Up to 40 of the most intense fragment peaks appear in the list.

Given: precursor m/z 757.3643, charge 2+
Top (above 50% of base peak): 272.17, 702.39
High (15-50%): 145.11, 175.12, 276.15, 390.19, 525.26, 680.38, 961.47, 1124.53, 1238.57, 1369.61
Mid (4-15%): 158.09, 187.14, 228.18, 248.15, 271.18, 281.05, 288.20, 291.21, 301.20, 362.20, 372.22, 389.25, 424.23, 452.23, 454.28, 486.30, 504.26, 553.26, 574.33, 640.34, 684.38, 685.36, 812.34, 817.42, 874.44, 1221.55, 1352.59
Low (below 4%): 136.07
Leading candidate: [iTRAQ4plex]-MNYSGDQGQTIR
Confidence: 0.99
Monoisotopic mass: 1512.7113 Da
Mass error: +1.8 ppm
Matched intensity: 65%
Bond coverage: 10 of 11
Protein match: E3 ubiquitin-protein ligase UBR4 (Ubr4, A2AN08)
Residues: 1873-1884
Organism: Mus musculus
Neutral mass: 1512.714 Da
Fragment assignments: imm. Y 136.07, cleaved tag 145.11, y1-NH3 158.09, y1 175.12, a1 248.15, y2-NH3 271.18, b1 276.15, y2 288.20, a2 362.20, y3-NH3 372.22, y3 389.25, b2 390.19, a3 525.26, b3 553.26, y5 574.33, y6-H2O 684.38, y6-NH3 685.36, y6 702.39, b6 812.34, y7 817.42, y8 874.44, y9 961.47, y10 1124.53, y11-NH3 1221.55, y11 1238.57

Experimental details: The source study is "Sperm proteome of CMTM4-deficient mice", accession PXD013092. The sample under study is from Mus musculus. Conditions of this sample: material: sperm; itraq mix: Cmtm4 knockout and wild type. Protease for the digest: trypsin. Note that the instrument was Q Exactive.